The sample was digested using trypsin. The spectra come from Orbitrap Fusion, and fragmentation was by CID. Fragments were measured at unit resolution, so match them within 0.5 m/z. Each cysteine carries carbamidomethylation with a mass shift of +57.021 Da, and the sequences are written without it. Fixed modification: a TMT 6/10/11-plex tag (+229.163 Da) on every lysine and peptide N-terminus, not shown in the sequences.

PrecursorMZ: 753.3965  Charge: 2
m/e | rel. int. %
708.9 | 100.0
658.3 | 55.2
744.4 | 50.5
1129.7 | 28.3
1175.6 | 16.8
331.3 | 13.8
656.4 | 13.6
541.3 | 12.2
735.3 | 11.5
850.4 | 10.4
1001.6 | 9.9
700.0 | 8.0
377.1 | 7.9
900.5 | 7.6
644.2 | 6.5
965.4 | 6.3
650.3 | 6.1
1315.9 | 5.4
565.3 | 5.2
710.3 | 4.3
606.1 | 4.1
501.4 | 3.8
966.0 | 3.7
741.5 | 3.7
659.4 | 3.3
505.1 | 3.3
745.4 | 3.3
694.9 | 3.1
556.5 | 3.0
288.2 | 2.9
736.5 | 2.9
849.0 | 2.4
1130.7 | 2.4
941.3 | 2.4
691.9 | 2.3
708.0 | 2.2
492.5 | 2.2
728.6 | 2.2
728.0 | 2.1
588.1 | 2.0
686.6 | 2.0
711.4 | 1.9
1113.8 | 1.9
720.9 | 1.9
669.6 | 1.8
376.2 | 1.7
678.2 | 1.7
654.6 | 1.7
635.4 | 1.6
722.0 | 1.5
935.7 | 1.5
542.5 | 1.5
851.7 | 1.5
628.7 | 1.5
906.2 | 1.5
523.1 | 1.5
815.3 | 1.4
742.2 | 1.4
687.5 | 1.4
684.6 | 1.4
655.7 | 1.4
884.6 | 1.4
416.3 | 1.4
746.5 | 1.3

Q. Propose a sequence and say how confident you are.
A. TPLDPFTQWTA
Conf.: confident, 99%

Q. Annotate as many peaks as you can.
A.
331.3,b1
377.1,y3
541.3,b3
542.5,b3 iso1
656.4,b4
735.3,y6-H2O
736.5,y6-H2O iso1
744.4,prec-H2O^2
850.4,y7
900.5,b6
965.4,y8
1001.6,b7
1129.7,b8
1130.7,b8 iso1
1175.6,y10

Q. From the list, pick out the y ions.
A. y3, y7, y8 and y10.

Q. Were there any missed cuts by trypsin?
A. Zero missed sites.

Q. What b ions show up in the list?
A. b1, b3, b4, b6, b7 and b8.

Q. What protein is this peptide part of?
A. Down syndrome critical region protein 3 (DSCR3) (PAPYR_66, A0ABQ8UVG4), residues 327 to 337.